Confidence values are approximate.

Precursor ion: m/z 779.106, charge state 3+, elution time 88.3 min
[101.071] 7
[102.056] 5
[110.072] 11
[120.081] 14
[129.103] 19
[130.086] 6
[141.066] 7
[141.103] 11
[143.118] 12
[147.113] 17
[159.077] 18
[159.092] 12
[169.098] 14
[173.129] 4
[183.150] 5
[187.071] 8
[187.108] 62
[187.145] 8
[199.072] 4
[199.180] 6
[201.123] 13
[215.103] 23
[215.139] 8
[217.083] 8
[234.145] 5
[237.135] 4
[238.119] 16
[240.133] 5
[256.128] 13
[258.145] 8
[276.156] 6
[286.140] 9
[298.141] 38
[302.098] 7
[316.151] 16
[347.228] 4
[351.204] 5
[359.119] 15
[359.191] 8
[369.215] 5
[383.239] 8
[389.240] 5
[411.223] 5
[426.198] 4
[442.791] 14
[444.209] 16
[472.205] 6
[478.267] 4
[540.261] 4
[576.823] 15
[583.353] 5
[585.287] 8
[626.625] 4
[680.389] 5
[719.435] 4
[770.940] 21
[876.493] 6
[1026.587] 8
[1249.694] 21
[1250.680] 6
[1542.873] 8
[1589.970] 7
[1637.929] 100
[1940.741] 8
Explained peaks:
147.11: y_1
276.16: y_2
389.24: y_3
770.94: y_13^2
1637.93: y_14
187.07: b_2
302.10: b_3
359.12: b_4
472.21: b_5
585.29: b_6
129.10: y_1-H2O
130.09: y_1-NH3
258.15: y_2-H2O
159.08: a_2
444.21: a_5
286.14: internal-DGI
102.06: Imm-E
120.08: Imm-F
Possible identities:
- N[Deamidated]ADGILIPPPLRFDILAEIEK 98%
PTMs: deamidation on N1; Formula: C108H175N25O32; Share of listed intensity explained: 38%; Bonds covered: 10 of 20; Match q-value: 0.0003; Protein: Class II fructose-1,6-bisphosphate aldolase (fba, A0A0B7GVL6); Protein positions: 204-224; Neutral mass: 2334.296 Da

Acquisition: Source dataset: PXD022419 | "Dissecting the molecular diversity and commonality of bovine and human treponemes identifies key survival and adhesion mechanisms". Sample conditions: material: cell pellet. Peptides were produced with trypsin as the protease. Data were collected on Q Exactive.